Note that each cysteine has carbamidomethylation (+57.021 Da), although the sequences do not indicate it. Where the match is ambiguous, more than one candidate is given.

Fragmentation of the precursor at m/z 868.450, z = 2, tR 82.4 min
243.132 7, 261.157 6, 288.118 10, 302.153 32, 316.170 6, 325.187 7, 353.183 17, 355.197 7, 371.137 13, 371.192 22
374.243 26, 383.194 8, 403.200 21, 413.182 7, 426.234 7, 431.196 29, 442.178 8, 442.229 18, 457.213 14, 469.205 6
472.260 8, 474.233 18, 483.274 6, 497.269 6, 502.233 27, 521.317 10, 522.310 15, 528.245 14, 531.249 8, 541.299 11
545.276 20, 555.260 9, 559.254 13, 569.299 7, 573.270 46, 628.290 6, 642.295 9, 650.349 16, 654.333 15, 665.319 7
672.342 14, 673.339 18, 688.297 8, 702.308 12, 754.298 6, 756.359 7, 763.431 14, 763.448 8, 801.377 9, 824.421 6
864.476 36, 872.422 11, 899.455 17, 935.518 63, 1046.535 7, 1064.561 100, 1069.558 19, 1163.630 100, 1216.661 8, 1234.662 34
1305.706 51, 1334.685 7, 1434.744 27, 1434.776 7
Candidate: MGLEAAVEATLEFLNK
Confidence: confident
Close rivals: n/a
PTMs: none
Formula: C77H126N18O25S
Share of listed intensity explained: 67%
Cleavages seen: 11 of 15
Observed mass: 1734.885 Da
Ion assignments:
ion	m/z
internal LE	243.132
y2	261.157
b3	302.153
internal GLEA	371.192
y3	374.243
a4	403.200
b4-H2O	413.182
b4	431.196
b5	502.233
a6	545.276
b6-H2O	555.260
b6	573.270
y5	650.349
b7-H2O	654.333
b7	672.342
y6	763.431
b8	801.377
y7	864.476
b9	872.422
y8	935.518
y9-H2O	1046.535
y9	1064.561
y10	1163.630
y11-H2O	1216.661
y11	1234.662
y12	1305.706
y13	1434.744

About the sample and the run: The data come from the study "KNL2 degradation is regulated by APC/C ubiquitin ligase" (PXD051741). The sample originates from Arabidopsis thaliana. Experimental condition: extract: IgG bead affinity purification, in-gel tryptic digest. Enzyme: trypsin. Recorded on maXis.